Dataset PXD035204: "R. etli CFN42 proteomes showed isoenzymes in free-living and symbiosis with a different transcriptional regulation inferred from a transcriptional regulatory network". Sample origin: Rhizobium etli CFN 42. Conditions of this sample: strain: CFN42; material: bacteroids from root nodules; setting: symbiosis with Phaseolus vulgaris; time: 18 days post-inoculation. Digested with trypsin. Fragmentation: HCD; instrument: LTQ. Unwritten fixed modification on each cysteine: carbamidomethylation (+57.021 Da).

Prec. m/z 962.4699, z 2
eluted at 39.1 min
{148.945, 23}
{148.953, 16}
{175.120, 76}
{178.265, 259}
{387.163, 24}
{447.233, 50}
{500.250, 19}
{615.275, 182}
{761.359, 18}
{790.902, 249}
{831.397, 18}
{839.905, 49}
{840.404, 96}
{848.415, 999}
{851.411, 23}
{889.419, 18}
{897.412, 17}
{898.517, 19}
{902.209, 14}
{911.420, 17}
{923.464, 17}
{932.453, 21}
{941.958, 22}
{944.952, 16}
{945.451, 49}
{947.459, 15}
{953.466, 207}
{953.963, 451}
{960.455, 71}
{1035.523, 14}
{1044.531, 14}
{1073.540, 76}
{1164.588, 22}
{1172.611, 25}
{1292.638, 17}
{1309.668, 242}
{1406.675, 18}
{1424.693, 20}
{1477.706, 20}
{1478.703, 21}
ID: LDDRDHVIAQGQENSAR (confidence 0.99)
Molecular formula: C77H126N28O30; Monoisotopic mass: 1922.9195 Da; From protein: Plasmid partitioning protein RepBb (repBb, Q2K287); Position in protein: 151-167; Precursor neutral mass: 1922.925 Da
Fragment ions: 175.120 y1, 447.233 y4, 761.359 y7, 889.419 y8, 960.455 y9, 1073.540 y10, 1172.611 y11, 1309.668 y12, 1424.693 y13, 790.902 y14++, 848.415 y15++, 500.250 b4, 615.275 b5, 851.411 b7, 1035.523 b9, 1477.706 b13, 839.905 b15++, 1292.638 y12-NH3, 1406.675 y13-H2O, 897.412 y16-NH3++, 947.459 b8-NH3, 953.466 p-H2O++, 953.963 p-NH3++, 387.163 internal DDR, 840.404 b15++ isotope, 1478.703 b13 isotope